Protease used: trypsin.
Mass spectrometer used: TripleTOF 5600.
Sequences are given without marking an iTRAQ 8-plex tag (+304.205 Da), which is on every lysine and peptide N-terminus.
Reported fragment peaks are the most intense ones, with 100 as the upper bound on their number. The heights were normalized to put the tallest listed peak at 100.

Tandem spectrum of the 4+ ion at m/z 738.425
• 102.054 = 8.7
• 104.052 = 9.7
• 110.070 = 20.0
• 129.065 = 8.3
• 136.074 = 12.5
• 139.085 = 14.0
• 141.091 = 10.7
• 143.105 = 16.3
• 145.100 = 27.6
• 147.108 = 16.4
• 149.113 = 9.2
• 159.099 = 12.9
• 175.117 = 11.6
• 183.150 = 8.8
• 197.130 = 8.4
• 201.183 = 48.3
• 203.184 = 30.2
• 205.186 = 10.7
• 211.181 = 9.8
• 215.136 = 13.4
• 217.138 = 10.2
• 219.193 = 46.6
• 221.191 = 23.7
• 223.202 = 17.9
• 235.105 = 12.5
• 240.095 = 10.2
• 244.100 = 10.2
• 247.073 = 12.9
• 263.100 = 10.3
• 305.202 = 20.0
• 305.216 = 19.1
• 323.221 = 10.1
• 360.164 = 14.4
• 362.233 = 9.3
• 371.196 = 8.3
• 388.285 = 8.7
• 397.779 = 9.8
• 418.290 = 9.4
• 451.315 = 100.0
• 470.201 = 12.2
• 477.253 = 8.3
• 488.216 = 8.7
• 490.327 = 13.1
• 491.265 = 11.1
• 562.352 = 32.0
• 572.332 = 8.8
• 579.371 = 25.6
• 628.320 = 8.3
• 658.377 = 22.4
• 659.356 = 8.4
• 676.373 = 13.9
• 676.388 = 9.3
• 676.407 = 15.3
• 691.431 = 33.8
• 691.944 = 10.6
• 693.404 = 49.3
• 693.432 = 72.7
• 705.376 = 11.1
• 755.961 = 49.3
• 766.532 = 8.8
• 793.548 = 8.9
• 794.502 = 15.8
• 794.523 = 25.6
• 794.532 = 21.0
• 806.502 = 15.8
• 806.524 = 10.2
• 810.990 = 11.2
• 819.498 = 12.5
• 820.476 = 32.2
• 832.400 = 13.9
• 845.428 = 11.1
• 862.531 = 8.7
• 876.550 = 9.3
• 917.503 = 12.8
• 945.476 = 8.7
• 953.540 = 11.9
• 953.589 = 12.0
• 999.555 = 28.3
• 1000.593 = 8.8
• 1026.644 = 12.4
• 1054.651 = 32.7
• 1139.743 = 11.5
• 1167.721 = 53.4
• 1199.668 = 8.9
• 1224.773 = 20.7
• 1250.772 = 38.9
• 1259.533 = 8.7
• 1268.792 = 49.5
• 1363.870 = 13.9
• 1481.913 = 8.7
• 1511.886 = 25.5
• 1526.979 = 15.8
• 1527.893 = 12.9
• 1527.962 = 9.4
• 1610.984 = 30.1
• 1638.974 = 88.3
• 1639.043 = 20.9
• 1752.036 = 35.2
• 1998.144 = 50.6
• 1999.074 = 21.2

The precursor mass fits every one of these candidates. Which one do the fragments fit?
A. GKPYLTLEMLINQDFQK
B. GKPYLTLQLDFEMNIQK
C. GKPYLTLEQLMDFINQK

Option C.

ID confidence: confident, 99%
Fragment matches:
451.315 y1+ +K
579.371 y2+ +Q
693.432 y3+ +N
806.502 y4+ +I
953.589 y5+ +F
362.233 b1+ +G
794.532 b2+ +K
1054.651 b4+ +PY
1167.721 b5+ +L
1268.792 b6+ +T
691.431 b7++ +L
755.961 b8++ +E
1638.974 b9+ +Q
1752.036 b10+ +L
1998.144 b12+ +MD
999.555 b12++
562.352 y2-NH3+
676.388 y3-NH3+
1250.772 b6-H2O+
1363.870 b7-H2O+
810.990 b9-H2O++
766.532 a2+
1139.743 a5+
235.105 internal DF-CO
247.073 internal MD
263.100 internal DF
488.216 internal QLMD
102.054 E immonium
104.052 M immonium
136.074 Y immonium